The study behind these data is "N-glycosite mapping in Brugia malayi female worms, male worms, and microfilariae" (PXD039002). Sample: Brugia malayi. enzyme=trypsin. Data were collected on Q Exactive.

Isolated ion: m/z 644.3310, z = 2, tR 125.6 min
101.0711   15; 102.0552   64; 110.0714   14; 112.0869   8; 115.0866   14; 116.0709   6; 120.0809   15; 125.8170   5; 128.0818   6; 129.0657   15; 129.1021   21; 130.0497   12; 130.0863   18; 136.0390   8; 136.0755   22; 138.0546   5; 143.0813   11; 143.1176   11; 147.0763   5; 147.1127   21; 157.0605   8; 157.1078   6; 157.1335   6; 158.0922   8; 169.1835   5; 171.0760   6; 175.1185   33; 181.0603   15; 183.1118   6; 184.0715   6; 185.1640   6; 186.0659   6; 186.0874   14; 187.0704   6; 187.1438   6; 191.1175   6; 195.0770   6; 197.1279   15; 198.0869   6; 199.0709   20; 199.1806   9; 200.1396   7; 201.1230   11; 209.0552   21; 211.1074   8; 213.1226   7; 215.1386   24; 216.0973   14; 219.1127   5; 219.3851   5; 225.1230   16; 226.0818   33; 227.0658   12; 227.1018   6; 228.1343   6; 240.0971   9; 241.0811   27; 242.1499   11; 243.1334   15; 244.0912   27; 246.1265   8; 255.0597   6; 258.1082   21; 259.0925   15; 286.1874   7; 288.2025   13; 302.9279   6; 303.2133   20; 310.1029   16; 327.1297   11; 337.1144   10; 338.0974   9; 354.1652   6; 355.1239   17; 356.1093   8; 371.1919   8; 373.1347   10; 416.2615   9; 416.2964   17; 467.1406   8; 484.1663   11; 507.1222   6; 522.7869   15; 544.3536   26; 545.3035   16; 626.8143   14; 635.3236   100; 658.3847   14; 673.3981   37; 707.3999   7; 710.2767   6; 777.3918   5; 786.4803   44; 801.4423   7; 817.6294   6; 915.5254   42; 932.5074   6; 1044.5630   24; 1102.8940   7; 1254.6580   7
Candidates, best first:
  ENEELEQIRK	favoured
  ENEELEQLRK	outside chance
Peaks accounted for, taking the likeliest candidate: 635.3236 is precursor-H2O^2+ | 102.0552 is a1 | 786.4803 is y6 | 915.5254 is y7 | 673.3981 is y5 | 226.0818 is b2-H2O | 244.0912 is b2 | 241.0811 is int. EE-H2O | 544.3536 is y4 | 215.1386 is int. EL-CO | 1044.5630 is y8 | 129.1021 is y1-H2O | 147.1127 is y1 | 258.1082 is int. EQ | 303.2133 is y2 | 130.0863 is y1-NH3 | 355.1239 is b3-H2O | 416.2964 is y3 | 225.1230 is int. EL-H2O | 101.0711 is Imm-Q | 243.1334 is int. EL | 259.0925 is int. EE | 522.7869 is y8^2+ | 216.0973 is a2 | 227.0658 is b2-NH3 | 484.1663 is b4-H2O | 242.1499 is int. QI | 373.1347 is b3 | 240.0971 is int. EQ-H2O | 371.1919 is int. LEQ | 112.0869 is Imm-R-NH3 | 356.1093 is b3-NH3 | 286.1874 is y2-NH3